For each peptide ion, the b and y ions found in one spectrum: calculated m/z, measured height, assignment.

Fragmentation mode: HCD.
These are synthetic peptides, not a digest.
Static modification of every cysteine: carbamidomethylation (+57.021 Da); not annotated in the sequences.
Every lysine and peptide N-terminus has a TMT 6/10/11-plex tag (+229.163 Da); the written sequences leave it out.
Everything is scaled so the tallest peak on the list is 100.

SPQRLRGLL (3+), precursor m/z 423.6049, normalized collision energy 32
132.102[100%] y(1)
245.186[7%] y(2)
317.202[100%] b(1)
349.711[50%] b(4)++
364.250[7%] y(6)++
406.253[14%] b(5)++
414.255[7%] b(2)
458.309[36%] y(4)
476.806[43%] y(8)++
542.314[21%] b(3)
571.393[50%] y(5)

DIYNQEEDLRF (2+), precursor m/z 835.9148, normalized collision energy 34
166.086[2%] y(1)
322.187[6%] y(2)
345.197[62%] b(1)
435.271[100%] y(3)
458.281[27%] b(2)
550.298[5%] y(4)
621.345[14%] b(3)
679.341[3%] y(5)
735.387[10%] b(4)
753.375[5%] b(10)++
808.384[2%] y(6)
863.446[6%] b(5)
936.442[1%] y(7)
992.489[5%] b(6)
1050.485[3%] y(8)
1121.531[3%] b(7)
1213.548[4%] y(9)
1236.558[16%] b(8)
1326.632[6%] y(10)
1349.642[1%] b(9)

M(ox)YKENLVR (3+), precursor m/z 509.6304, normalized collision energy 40
175.119[100%] y(1)
274.187[6%] y(2)
377.206[3%] b(1)
387.271[4%] y(3)
449.267[4%] b(3)++
494.311[6%] y(6)++
501.314[13%] y(4)
513.788[3%] b(4)++
570.810[9%] b(5)++
575.843[15%] y(7)++
627.352[3%] b(6)++
630.357[4%] y(5)

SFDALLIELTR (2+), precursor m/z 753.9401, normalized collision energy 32
175.119[44%] y(1)
276.167[5%] y(2)
317.202[27%] b(1)
389.251[34%] y(3)
464.271[12%] b(2)
518.293[6%] y(4)
579.298[93%] b(3)
631.377[10%] y(5)
650.335[20%] b(4)
744.461[14%] y(6)
763.419[45%] b(5)
857.545[11%] y(7)
876.503[50%] b(6)
928.583[100%] y(8)
989.587[28%] b(7)
1043.609[21%] y(9)
1118.630[48%] b(8)
1190.678[23%] y(10)
1332.761[9%] b(10)

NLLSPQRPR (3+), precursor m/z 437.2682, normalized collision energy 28
175.119[28%] y(1)
214.640[10%] y(3)++
272.172[27%] y(2)
278.669[1%] y(4)++
327.196[49%] y(5)++
344.213[26%] b(1)
370.712[20%] y(6)++
428.273[3%] y(3)
457.297[100%] b(2)
483.796[7%] y(8)++
519.817[18%] b(7)++
556.331[3%] y(4)
568.343[13%] b(8)++
570.381[32%] b(3)
653.384[13%] y(5)
657.413[26%] b(4)
740.416[5%] y(6)

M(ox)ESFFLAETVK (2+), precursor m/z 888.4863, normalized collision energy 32
376.276[100%] y(1)
377.206[15%] b(1)
475.344[33%] y(2)
506.248[13%] b(2)
576.392[57%] y(3)
593.280[11%] b(3)
705.434[36%] y(4)
740.349[13%] b(4)
776.472[59%] y(5)
887.417[17%] b(5)
1000.501[15%] b(6)
1036.624[31%] y(7)
1071.538[8%] b(7)
1183.692[16%] y(8)
1200.581[9%] b(8)
1270.724[20%] y(9)
1301.629[4%] b(9)
1399.767[16%] y(10)

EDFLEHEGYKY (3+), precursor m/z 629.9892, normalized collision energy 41
182.081[1%] y(1)
359.213[9%] b(1)
474.240[100%] b(2)
500.750[13%] b(6)++
513.266[4%] y(6)++
539.339[25%] y(2)
565.272[6%] b(7)++
593.783[5%] b(8)++
621.308[93%] b(3)
702.402[10%] y(3)
734.392[58%] b(4)
759.424[46%] y(4)
863.435[72%] b(5)
888.466[25%] y(5)
1000.494[2%] b(6)
1025.525[4%] y(6)

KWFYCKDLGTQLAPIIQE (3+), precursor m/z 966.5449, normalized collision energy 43
148.060[10%] y(1)
276.119[24%] y(2)
294.218[7%] b(1)++
387.257[9%] b(2)++
389.203[6%] y(3)
460.792[15%] b(3)++
542.323[5%] b(4)++
587.428[57%] b(1)
599.340[7%] y(5)
773.507[15%] b(2)
800.967[17%] b(6)++
858.481[100%] b(7)++
915.023[18%] b(8)++
920.576[13%] b(3)
943.534[29%] b(9)++
994.058[31%] b(10)++
1058.087[64%] b(11)++
1083.639[12%] b(4)
1114.629[25%] b(12)++
1150.147[7%] b(13)++